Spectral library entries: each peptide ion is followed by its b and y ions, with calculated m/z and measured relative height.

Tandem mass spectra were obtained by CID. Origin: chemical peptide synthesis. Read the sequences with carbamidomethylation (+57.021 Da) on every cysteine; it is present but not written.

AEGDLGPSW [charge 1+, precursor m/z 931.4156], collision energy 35
-----
m/z=258.108 intensity=1 ion=b(3)
m/z=292.129 intensity=10 ion=y(2)
m/z=373.135 intensity=2 ion=b(4)
m/z=389.182 intensity=80 ion=y(3)
m/z=446.203 intensity=100 ion=y(4)
m/z=486.219 intensity=5 ion=b(5)
m/z=543.241 intensity=22 ion=b(6)
m/z=559.287 intensity=42 ion=y(5)
m/z=640.294 intensity=5 ion=b(7)
m/z=674.314 intensity=8 ion=y(6)
m/z=727.326 intensity=59 ion=b(8)
m/z=731.336 intensity=38 ion=y(7)
m/z=860.378 intensity=3 ion=y(8)
-----

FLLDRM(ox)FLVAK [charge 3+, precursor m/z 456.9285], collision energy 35
-----
m/z=147.113 intensity=1 ion=y(1)
m/z=159.113 intensity=1 ion=y(3)²⁺
m/z=215.655 intensity=1 ion=y(4)²⁺
m/z=218.150 intensity=1 ion=y(2)
m/z=261.160 intensity=11 ion=b(2)
m/z=289.189 intensity=1 ion=y(5)²⁺
m/z=317.218 intensity=1 ion=y(3)
m/z=323.190 intensity=1 ion=b(5)²⁺
m/z=362.707 intensity=1 ion=y(6)²⁺
m/z=374.244 intensity=1 ion=b(3)
m/z=396.707 intensity=1 ion=b(6)²⁺
m/z=430.302 intensity=1 ion=y(4)
m/z=440.757 intensity=2 ion=y(7)²⁺
m/z=470.241 intensity=1 ion=b(7)²⁺
m/z=489.271 intensity=1 ion=b(4)
m/z=498.271 intensity=5 ion=y(8)²⁺
m/z=526.784 intensity=1 ion=b(8)²⁺
m/z=554.813 intensity=100 ion=y(9)²⁺
m/z=576.318 intensity=1 ion=b(9)²⁺
m/z=577.371 intensity=1 ion=y(5)
m/z=611.355 intensity=11 ion=y(10)²⁺
m/z=611.836 intensity=11 ion=b(10)²⁺
m/z=645.372 intensity=1 ion=b(5)
m/z=724.406 intensity=1 ion=y(6)
m/z=792.407 intensity=1 ion=b(6)
m/z=939.476 intensity=1 ion=b(7)
m/z=1052.560 intensity=1 ion=b(8)
m/z=1108.618 intensity=1 ion=y(9)
-----

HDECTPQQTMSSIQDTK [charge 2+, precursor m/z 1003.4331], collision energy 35
-----
m/z=363.187 intensity=6 ion=y(3)
m/z=382.136 intensity=5 ion=b(3)
m/z=455.221 intensity=3 ion=y(8)²⁺
m/z=491.246 intensity=8 ion=y(4)
m/z=542.166 intensity=7 ion=b(4)
m/z=549.219 intensity=1 ion=b(9)²⁺
m/z=604.330 intensity=8 ion=y(5)
m/z=643.214 intensity=20 ion=b(5)
m/z=658.256 intensity=4 ion=b(11)²⁺
m/z=682.330 intensity=7 ion=y(12)²⁺
m/z=691.362 intensity=14 ion=y(6)
m/z=732.854 intensity=1 ion=y(13)²⁺
m/z=758.314 intensity=4 ion=b(13)²⁺
m/z=778.394 intensity=35 ion=y(7)
m/z=812.869 intensity=7 ion=y(14)²⁺
m/z=822.343 intensity=8 ion=b(14)²⁺
m/z=868.325 intensity=16 ion=b(7)
m/z=877.390 intensity=4 ion=y(15)²⁺
m/z=879.857 intensity=6 ion=b(15)²⁺
m/z=909.435 intensity=20 ion=y(8)
m/z=930.380 intensity=5 ion=b(16)²⁺
m/z=996.384 intensity=1 ion=b(8)
m/z=1010.482 intensity=8 ion=y(9)
m/z=1097.432 intensity=10 ion=b(9)
m/z=1138.541 intensity=10 ion=y(10)
m/z=1228.472 intensity=23 ion=b(10)
m/z=1315.504 intensity=15 ion=b(11)
m/z=1363.652 intensity=100 ion=y(12)
m/z=1402.536 intensity=11 ion=b(12)
m/z=1464.700 intensity=20 ion=y(13)
m/z=1515.620 intensity=25 ion=b(13)
m/z=1624.731 intensity=10 ion=y(14)
m/z=1643.679 intensity=15 ion=b(14)
m/z=1753.773 intensity=20 ion=y(15)
m/z=1758.706 intensity=44 ion=b(15)
m/z=1859.753 intensity=3 ion=b(16)
m/z=1868.800 intensity=3 ion=y(16)
-----

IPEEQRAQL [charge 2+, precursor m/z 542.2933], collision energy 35
-----
m/z=211.144 intensity=2 ion=b(2)
m/z=244.153 intensity=1 ion=y(4)²⁺
m/z=260.160 intensity=1 ion=y(2)
m/z=308.182 intensity=1 ion=y(5)²⁺
m/z=331.198 intensity=1 ion=y(3)
m/z=340.187 intensity=1 ion=b(3)
m/z=377.198 intensity=1 ion=b(6)²⁺
m/z=412.717 intensity=1 ion=b(7)²⁺
m/z=437.225 intensity=1 ion=y(7)²⁺
m/z=469.229 intensity=2 ion=b(4)
m/z=476.746 intensity=21 ion=b(8)²⁺
m/z=485.751 intensity=100 ion=y(8)²⁺
m/z=487.299 intensity=3 ion=y(4)
m/z=597.288 intensity=1 ion=b(5)
m/z=615.357 intensity=3 ion=y(5)
m/z=744.400 intensity=5 ion=y(6)
m/z=753.389 intensity=1 ion=b(6)
m/z=824.426 intensity=2 ion=b(7)
m/z=873.442 intensity=8 ion=y(7)
m/z=952.485 intensity=1 ion=b(8)
m/z=970.495 intensity=4 ion=y(8)
-----

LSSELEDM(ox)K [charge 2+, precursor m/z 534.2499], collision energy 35
-----
m/z=201.123 intensity=23 ion=b(2)
m/z=269.613 intensity=1 ion=y(4)²⁺
m/z=288.155 intensity=1 ion=b(3)
m/z=294.148 intensity=36 ion=y(2)
m/z=326.155 intensity=1 ion=y(5)²⁺
m/z=390.676 intensity=1 ion=y(6)²⁺
m/z=409.175 intensity=21 ion=y(3)
m/z=417.198 intensity=12 ion=b(4)
m/z=434.192 intensity=20 ion=y(7)²⁺
m/z=477.708 intensity=5 ion=y(8)²⁺
m/z=530.282 intensity=1 ion=b(5)
m/z=538.218 intensity=4 ion=y(4)
m/z=651.302 intensity=44 ion=y(5)
m/z=659.325 intensity=9 ion=b(6)
m/z=774.352 intensity=22 ion=b(7)
m/z=780.344 intensity=16 ion=y(6)
m/z=867.376 intensity=100 ion=y(7)
m/z=921.387 intensity=3 ion=b(8)
m/z=954.408 intensity=23 ion=y(8)
-----

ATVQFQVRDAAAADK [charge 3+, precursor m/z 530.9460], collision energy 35
-----
m/z=147.113 intensity=1 ion=y(1)
m/z=167.092 intensity=1 ion=y(3)²⁺
m/z=173.092 intensity=7 ion=b(2)
m/z=238.129 intensity=1 ion=y(5)²⁺
m/z=262.140 intensity=1 ion=y(2)
m/z=272.160 intensity=1 ion=b(3)
m/z=331.161 intensity=1 ion=y(7)²⁺
m/z=333.177 intensity=1 ion=y(3)
m/z=400.219 intensity=6 ion=b(4)
m/z=404.214 intensity=3 ion=y(4)
m/z=409.212 intensity=10 ion=y(8)²⁺
m/z=458.746 intensity=14 ion=y(9)²⁺
m/z=465.761 intensity=5 ion=b(8)²⁺
m/z=475.251 intensity=6 ion=y(5)
m/z=522.775 intensity=13 ion=y(10)²⁺
m/z=523.275 intensity=13 ion=b(9)²⁺
m/z=546.288 intensity=2 ion=y(6)
m/z=547.287 intensity=3 ion=b(5)
m/z=558.793 intensity=3 ion=b(10)²⁺
m/z=594.312 intensity=1 ion=b(11)²⁺
m/z=596.309 intensity=66 ion=y(11)²⁺
m/z=629.831 intensity=1 ion=b(12)²⁺
m/z=660.339 intensity=87 ion=y(12)²⁺
m/z=661.315 intensity=76 ion=y(7)
m/z=665.349 intensity=1 ion=b(13)²⁺
m/z=675.346 intensity=3 ion=b(6)
m/z=709.873 intensity=100 ion=y(13)²⁺
m/z=722.863 intensity=2 ion=b(14)²⁺
m/z=760.397 intensity=6 ion=y(14)²⁺
m/z=774.414 intensity=2 ion=b(7)
m/z=817.416 intensity=1 ion=y(8)
m/z=916.485 intensity=1 ion=y(9)
m/z=930.516 intensity=1 ion=b(8)
m/z=1044.543 intensity=1 ion=y(10)
m/z=1045.542 intensity=1 ion=b(9)
m/z=1116.580 intensity=1 ion=b(10)
m/z=1187.617 intensity=1 ion=b(11)
m/z=1191.612 intensity=1 ion=y(11)
m/z=1258.654 intensity=1 ion=b(12)
-----

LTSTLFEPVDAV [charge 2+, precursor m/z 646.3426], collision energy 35
-----
m/z=189.123 intensity=1 ion=y(2)
m/z=215.139 intensity=2 ion=b(2)
m/z=302.171 intensity=1 ion=b(3)
m/z=304.150 intensity=6 ion=y(3)
m/z=403.219 intensity=4 ion=y(4)
m/z=500.271 intensity=80 ion=y(5)
m/z=516.303 intensity=13 ion=b(5)
m/z=629.314 intensity=100 ion=y(6)
m/z=663.371 intensity=47 ion=b(6)
m/z=776.383 intensity=17 ion=y(7)
m/z=792.414 intensity=65 ion=b(7)
m/z=889.467 intensity=3 ion=y(8)
m/z=988.535 intensity=18 ion=b(9)
m/z=990.514 intensity=1 ion=y(9)
m/z=1077.546 intensity=5 ion=y(10)
m/z=1103.562 intensity=10 ion=b(10)
m/z=1174.599 intensity=15 ion=b(11)
m/z=1178.594 intensity=1 ion=y(11)
-----

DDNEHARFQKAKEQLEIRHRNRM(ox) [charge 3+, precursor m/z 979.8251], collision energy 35
-----
m/z=322.154 intensity=5 ion=y(2)
m/z=345.104 intensity=1 ion=b(3)
m/z=365.182 intensity=2 ion=y(5)²⁺
m/z=436.197 intensity=5 ion=y(3)
m/z=443.233 intensity=1 ion=y(6)²⁺
m/z=474.147 intensity=1 ion=b(4)
m/z=493.210 intensity=1 ion=b(8)²⁺
m/z=499.775 intensity=23 ion=y(7)²⁺
m/z=557.239 intensity=1 ion=b(9)²⁺
m/z=564.296 intensity=10 ion=y(8)²⁺
m/z=592.298 intensity=3 ion=y(4)
m/z=611.206 intensity=6 ion=b(5)
m/z=620.838 intensity=5 ion=y(9)²⁺
m/z=621.286 intensity=5 ion=b(10)²⁺
m/z=656.805 intensity=1 ion=b(11)²⁺
m/z=682.243 intensity=6 ion=b(6)
m/z=684.867 intensity=35 ion=y(10)²⁺
m/z=720.853 intensity=4 ion=b(12)²⁺
m/z=729.357 intensity=13 ion=y(5)
m/z=749.389 intensity=8 ion=y(11)²⁺
m/z=785.374 intensity=4 ion=b(13)²⁺
m/z=813.436 intensity=8 ion=y(12)²⁺
m/z=838.344 intensity=12 ion=b(7)
m/z=848.955 intensity=32 ion=y(13)²⁺
m/z=849.403 intensity=32 ion=b(14)²⁺
m/z=885.458 intensity=14 ion=y(6)
m/z=905.945 intensity=100 ion=b(15)²⁺
m/z=970.466 intensity=43 ion=b(16)²⁺
m/z=985.412 intensity=2 ion=b(8)
m/z=998.542 intensity=3 ion=y(7)
m/z=1027.009 intensity=6 ion=b(17)²⁺
m/z=1050.566 intensity=8 ion=y(16)²⁺
m/z=1105.059 intensity=39 ion=b(18)²⁺
m/z=1113.471 intensity=10 ion=b(9)
m/z=1128.616 intensity=7 ion=y(17)²⁺
m/z=1232.664 intensity=4 ion=y(19)²⁺
m/z=1240.669 intensity=1 ion=y(9)
m/z=1241.566 intensity=9 ion=b(10)
m/z=1251.639 intensity=40 ion=b(20)²⁺
m/z=1308.661 intensity=34 ion=b(21)²⁺
m/z=1312.603 intensity=4 ion=b(11)
m/z=1386.711 intensity=2 ion=b(22)²⁺
m/z=1411.721 intensity=1 ion=y(22)²⁺
m/z=1440.698 intensity=8 ion=b(12)
m/z=1497.770 intensity=1 ion=y(11)
m/z=1569.740 intensity=27 ion=b(13)
m/z=1625.865 intensity=1 ion=y(12)
m/z=1697.799 intensity=1 ion=b(14)
m/z=1810.883 intensity=1 ion=b(15)
m/z=1824.997 intensity=2 ion=y(14)
m/z=1939.926 intensity=21 ion=b(16)
-----

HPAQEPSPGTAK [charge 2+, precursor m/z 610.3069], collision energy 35
-----
m/z=218.150 intensity=2 ion=y(2)
m/z=235.119 intensity=47 ion=b(2)
m/z=306.156 intensity=2 ion=b(3)
m/z=319.198 intensity=3 ion=y(3)
m/z=374.175 intensity=2 ion=b(7)²⁺
m/z=434.215 intensity=6 ion=b(4)
m/z=457.733 intensity=4 ion=y(9)²⁺
m/z=473.272 intensity=6 ion=y(5)
m/z=501.736 intensity=11 ion=b(10)²⁺
m/z=537.254 intensity=4 ion=b(11)²⁺
m/z=541.777 intensity=78 ion=y(11)²⁺
m/z=563.257 intensity=14 ion=b(5)
m/z=657.357 intensity=28 ion=y(7)
m/z=747.342 intensity=7 ion=b(7)
m/z=786.399 intensity=5 ion=y(8)
m/z=914.458 intensity=13 ion=y(9)
m/z=985.495 intensity=100 ion=y(10)
m/z=1073.501 intensity=7 ion=b(11)
m/z=1082.548 intensity=7 ion=y(11)
-----

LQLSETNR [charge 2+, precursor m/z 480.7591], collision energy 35
-----
m/z=175.119 intensity=1 ion=y(1)
m/z=242.150 intensity=44 ion=b(2)
m/z=260.130 intensity=1 ion=y(4)²⁺
m/z=289.162 intensity=1 ion=y(2)
m/z=355.234 intensity=14 ion=b(3)
m/z=360.188 intensity=1 ion=y(6)²⁺
m/z=390.210 intensity=6 ion=y(3)
m/z=424.217 intensity=7 ion=y(7)²⁺
m/z=442.266 intensity=2 ion=b(4)
m/z=519.252 intensity=5 ion=y(4)
m/z=571.309 intensity=3 ion=b(5)
m/z=606.284 intensity=38 ion=y(5)
m/z=672.356 intensity=1 ion=b(6)
m/z=719.368 intensity=100 ion=y(6)
m/z=786.399 intensity=1 ion=b(7)
m/z=847.427 intensity=1 ion=y(7)
-----